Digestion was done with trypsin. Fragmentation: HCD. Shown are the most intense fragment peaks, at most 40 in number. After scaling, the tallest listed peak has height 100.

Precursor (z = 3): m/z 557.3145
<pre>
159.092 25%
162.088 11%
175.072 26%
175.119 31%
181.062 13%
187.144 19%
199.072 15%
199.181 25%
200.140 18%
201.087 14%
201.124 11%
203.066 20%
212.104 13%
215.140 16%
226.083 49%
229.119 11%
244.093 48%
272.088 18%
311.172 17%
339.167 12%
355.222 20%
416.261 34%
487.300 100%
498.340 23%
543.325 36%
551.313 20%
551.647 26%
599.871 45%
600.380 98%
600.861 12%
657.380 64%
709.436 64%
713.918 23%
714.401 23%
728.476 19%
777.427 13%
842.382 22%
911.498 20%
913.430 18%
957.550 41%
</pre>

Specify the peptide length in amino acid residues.
A total of 14 residues.

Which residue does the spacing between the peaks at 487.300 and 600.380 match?
Observed 113.080, residue mass 113.084, matched to leucine or isoleucine (L/I).

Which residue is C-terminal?
R = arginine.

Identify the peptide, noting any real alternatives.
ENIDLKNDKLALQR [confident]

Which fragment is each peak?
| m/z | ion |
|---|---|
| 175.119 | y1 |
| 201.124 | int. ID-CO |
| 226.083 | b2-H2O |
| 229.119 | int. ID |
| 244.093 | b2 |
| 339.167 | b3-H2O |
| 416.261 | y3 |
| 487.300 | y4 |
| 543.325 | y9++ |
| 551.313 | precursor-H2O+++ |
| 551.647 | precursor-H2O+++ 13C |
| 599.871 | y10++ |
| 600.380 | y5 |
| 657.380 | y11++ |
| 713.918 | y12++ |
| 728.476 | y6 |
| 957.550 | y8 |

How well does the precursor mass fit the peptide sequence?
Since the calculated m/z is 557.3126, the error works out to +3.5 ppm.

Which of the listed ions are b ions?
b2.